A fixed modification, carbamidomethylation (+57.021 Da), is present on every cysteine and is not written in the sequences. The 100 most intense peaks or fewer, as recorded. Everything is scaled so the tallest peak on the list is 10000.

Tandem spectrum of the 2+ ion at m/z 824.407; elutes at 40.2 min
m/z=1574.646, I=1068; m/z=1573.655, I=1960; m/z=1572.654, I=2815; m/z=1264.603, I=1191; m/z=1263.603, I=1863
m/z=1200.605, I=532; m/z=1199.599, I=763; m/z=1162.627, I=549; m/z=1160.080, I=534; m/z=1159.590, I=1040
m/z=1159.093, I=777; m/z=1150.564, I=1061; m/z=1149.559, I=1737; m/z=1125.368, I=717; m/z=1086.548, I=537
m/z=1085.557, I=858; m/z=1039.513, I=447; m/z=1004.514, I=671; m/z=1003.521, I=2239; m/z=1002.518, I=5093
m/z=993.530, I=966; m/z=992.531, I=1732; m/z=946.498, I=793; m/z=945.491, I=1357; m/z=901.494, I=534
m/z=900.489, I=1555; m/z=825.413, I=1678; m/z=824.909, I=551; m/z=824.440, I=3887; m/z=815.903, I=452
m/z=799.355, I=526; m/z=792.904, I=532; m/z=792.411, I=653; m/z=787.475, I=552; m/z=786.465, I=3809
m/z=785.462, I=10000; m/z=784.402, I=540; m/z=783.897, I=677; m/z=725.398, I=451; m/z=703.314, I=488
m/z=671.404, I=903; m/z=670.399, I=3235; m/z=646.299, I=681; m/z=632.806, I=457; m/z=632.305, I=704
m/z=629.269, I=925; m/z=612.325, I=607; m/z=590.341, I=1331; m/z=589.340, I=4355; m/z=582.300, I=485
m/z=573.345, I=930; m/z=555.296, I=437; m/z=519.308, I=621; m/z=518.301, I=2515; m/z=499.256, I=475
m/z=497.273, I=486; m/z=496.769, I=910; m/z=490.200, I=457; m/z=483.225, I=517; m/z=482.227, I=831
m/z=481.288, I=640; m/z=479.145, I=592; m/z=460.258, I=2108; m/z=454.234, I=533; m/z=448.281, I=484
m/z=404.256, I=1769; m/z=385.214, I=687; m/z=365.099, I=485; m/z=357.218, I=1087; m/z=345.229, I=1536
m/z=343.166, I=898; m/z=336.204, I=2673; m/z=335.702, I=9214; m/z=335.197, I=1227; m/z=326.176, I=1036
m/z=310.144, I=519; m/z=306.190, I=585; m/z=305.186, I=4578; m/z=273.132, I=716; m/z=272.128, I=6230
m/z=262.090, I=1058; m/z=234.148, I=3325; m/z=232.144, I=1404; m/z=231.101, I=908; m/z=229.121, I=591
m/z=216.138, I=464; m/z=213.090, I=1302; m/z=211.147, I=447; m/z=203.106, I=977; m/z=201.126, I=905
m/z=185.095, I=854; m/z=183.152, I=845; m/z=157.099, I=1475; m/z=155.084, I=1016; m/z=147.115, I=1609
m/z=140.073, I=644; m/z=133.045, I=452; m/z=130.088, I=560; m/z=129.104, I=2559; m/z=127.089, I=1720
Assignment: GVDLNM[Oxidation]GCPVANVASK
Probability: 99%
Mods: oxidation on M6
Chemical formula: C67H114N20O24S2
Theoretical neutral mass: 1646.7756 Da
Bond coverage: 13 of 15
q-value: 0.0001
Protein: tRNA-dihydrouridine synthase (dusC, A0A1D2KS62)
Residues: 100-115
Species: Brochothrix thermosphacta
Neutral mass: 1646.799 Da
Residues the ladder does not order: G1-V2, P9-V10
Peak identities:
147.12,y1
234.15,y2
305.19,y3
404.26,y4
518.30,y5
589.34,y6
785.46,y8
945.49,y9
1002.52,y10
1149.56,y11
1263.60,y12
632.31,y12²⁺
157.10,b2
272.13,b3
385.21,b4
499.26,b5
646.30,b6
703.31,b7
130.09,y1-NH3
216.14,y2-H2O
670.40,y7-H2O
1085.56,y11-CH4SO
1199.60,y12-CH4SO
482.23,b5-NH3
582.30,b6-CH4SO
629.27,b6-NH3
799.36,b8-CH4SO
129.10,a2
357.22,a4
792.41,prec-CH4SO²⁺
201.13,internal DL-CO
229.12,internal DL
262.09,internal NM[Oxidation]
343.17,internal DLN
365.10,internal M[Oxidation]GC
479.15,internal NM[Oxidation]GC
490.20,internal DLNM[Oxidation]
133.05,C(cam) immonium
273.13,b3 13C
306.19,y3 13C
519.31,y5 13C
590.34,y6 13C
632.81,y12²⁺ 13C
671.40,y7-H2O 13C
786.47,y8 13C
787.48,y8 13C2
946.50,y9 13C
1003.52,y10 13C
1150.56,y11 13C
1200.61,y12-CH4SO 13C
1264.60,y12 13C

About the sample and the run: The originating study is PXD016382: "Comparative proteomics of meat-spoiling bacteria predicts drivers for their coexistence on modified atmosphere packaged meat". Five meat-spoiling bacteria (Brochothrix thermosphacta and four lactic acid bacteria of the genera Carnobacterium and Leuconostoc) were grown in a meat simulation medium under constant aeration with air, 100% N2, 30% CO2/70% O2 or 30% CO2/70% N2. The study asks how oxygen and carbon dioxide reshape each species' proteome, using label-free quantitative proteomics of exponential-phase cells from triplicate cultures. Sample conditions: material: bacterial cells; medium: meat simulation medium; time: exponential growth phase. enzyme=trypsin. Instrument: Q Exactive HF-X (fragmentation by HCD).